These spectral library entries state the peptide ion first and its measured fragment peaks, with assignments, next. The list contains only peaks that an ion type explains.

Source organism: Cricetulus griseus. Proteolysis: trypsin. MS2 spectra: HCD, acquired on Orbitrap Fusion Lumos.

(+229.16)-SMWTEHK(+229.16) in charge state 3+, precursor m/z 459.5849
159.092; 343 immonium W
230.170; 949 cleaved tag
249.098; 64 internal EH-H2O
257.171; 383 y2++
267.109; 49 internal EH
289.207; 78 a1
312.687; 85 y3-H2O++
317.202; 391 b1
359.249; 32 y1-NH3
376.276; 1000 y1
420.248; 210 a2
430.232; 53 b2-H2O
448.243; 726 b2
495.323; 32 y2-H2O
513.335; 445 y2
606.325; 194 a3
624.367; 103 y3-H2O
634.322; 362 b3
642.377; 132 y3
707.375; 68 a4
717.358; 190 b4-H2O
735.369; 194 b4
743.425; 73 y4
836.417; 89 a5
846.401; 38 b5-H2O
864.412; 129 b5
How sure: 99%

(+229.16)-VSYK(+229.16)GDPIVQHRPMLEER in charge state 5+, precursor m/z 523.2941
136.076; 138 immonium Y
175.119; 231 y1
230.170; 993 cleaved tag
304.161; 143 y2
329.238; 115 b1
416.270; 91 b2
468.799; 151 b4++
497.312; 103 b5++
534.274; 100 y8++
554.824; 1000 b6++
598.303; 161 y9++
603.351; 117 b7++
647.838; 341 y10++
659.894; 81 b8++
660.393; 94 b8++ isotope
774.382; 158 y6
How sure: 99%

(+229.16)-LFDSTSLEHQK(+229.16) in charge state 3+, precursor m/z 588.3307
120.081; 115 immonium F
230.170; 758 cleaved tag
249.098; 151 internal EH-H2O
266.125; 86 internal HQ
267.109; 90 internal EH
315.260; 92 a1
321.201; 372 y3++
343.255; 192 b1
376.277; 910 y1
376.717; 62 y4-H2O++
486.325; 93 y2-H2O
487.309; 283 y2-NH3
490.324; 154 b2
504.335; 1000 y2
605.350; 676 b3
641.394; 481 y3
674.372; 87 b4-H2O
692.382; 271 b4
752.426; 96 y4-H2O
765.435; 102 a5
770.437; 212 y4
775.420; 199 b5-H2O
793.430; 284 b5
852.468; 165 a6
862.452; 452 b6-H2O
880.462; 653 b6
883.521; 53 y5
965.552; 125 a7
970.553; 62 y6
975.536; 134 b7-H2O
993.546; 232 b7
1094.594; 83 a8
1122.589; 400 b8
How sure: 99%

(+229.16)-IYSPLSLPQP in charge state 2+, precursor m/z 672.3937
136.076; 105 immonium Y
226.119; 1000 y2-H2O
227.103; 83 y2-NH3
230.170; 451 cleaved tag
244.130; 36 y2
280.166; 108 internal SPL-H2O
298.176; 36 internal SPL
315.260; 156 a1
324.156; 87 y3-NH3
341.183; 148 y3
343.255; 334 b1
478.324; 32 a2
506.318; 276 b2
565.355; 81 a3
575.340; 109 b3-H2O
593.351; 611 b3
690.401; 25 b4
775.492; 71 a5
803.487; 209 b5
862.524; 97 a6
872.508; 263 b6-H2O
890.519; 320 b6
975.608; 40 a7
985.592; 38 b7-H2O
1003.603; 32 b7
How sure: 99%

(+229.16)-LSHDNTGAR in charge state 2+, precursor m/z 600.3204
158.092; 101 y1-NH3
175.119; 425 y1
230.170; 1000 cleaved tag
303.178; 127 y3
315.259; 246 a1
341.690; 144 b4++
343.254; 260 b1
398.711; 273 b5++
430.286; 174 b2
440.229; 159 b6-H2O++
468.741; 136 b7-H2O++
477.745; 189 b7++
501.241; 127 y5-NH3
518.268; 770 y5
539.350; 118 a3
567.344; 119 b3
591.314; 179 precursor-H2O++
591.805; 103 precursor-NH3++
633.294; 158 y6
682.371; 490 b4
770.354; 176 y7
796.413; 69 b5
857.386; 528 y8
954.481; 97 b7
How sure: 99%